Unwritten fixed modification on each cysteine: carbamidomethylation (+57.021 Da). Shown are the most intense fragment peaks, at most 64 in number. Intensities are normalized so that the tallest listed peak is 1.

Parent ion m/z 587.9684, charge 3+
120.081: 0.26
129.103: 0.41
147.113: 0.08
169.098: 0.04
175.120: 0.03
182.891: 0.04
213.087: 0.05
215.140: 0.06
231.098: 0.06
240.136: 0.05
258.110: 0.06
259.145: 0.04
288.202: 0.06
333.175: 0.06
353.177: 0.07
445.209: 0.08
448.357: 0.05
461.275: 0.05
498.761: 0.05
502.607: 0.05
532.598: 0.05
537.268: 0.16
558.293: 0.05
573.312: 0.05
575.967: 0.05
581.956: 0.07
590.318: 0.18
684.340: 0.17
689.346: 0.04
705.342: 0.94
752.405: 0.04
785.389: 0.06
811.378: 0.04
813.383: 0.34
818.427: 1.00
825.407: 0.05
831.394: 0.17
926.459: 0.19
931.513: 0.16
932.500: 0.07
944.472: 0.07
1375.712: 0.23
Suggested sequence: EEKPAFEIIDEKGEK (0.99)
Mods: none
Molecular formula: C78H124N18O28
Stretches of unproven order: P4-E7, G13-E14
Peak assignments: 147.113: y1, 333.175: y3, 461.275: y4, 590.318: y5, 705.342: y6, 353.177: y6^2, 818.427: y7, 931.513: y8, 1375.712: y12, 752.405: y13^2, 831.394: b7, 944.472: b8, 129.103: y1-H2O, 537.268: b5-H2O, 684.340: b6-H2O, 813.383: b7-H2O, 926.459: b8-H2O, 231.098: a2, 581.956: parent-H2O^3, 169.098: int. PA, 445.209: int. PAFE, 558.293: int. PAFEI, 120.081: imm F

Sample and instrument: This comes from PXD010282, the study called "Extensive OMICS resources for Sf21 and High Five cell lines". The study covers Spodoptera frugiperda and Trichoplusia ni. Sample conditions: strain: High Five; material: cells; extract: tryptic peptides, high pH reversed-phase prefractionated; method: MaxQuant Andromeda peak list, HCD FTMS. Digestion enzyme: trypsin. Peaks come from MaxQuant's processed lists, in which most multiply charged fragments are given as 1+.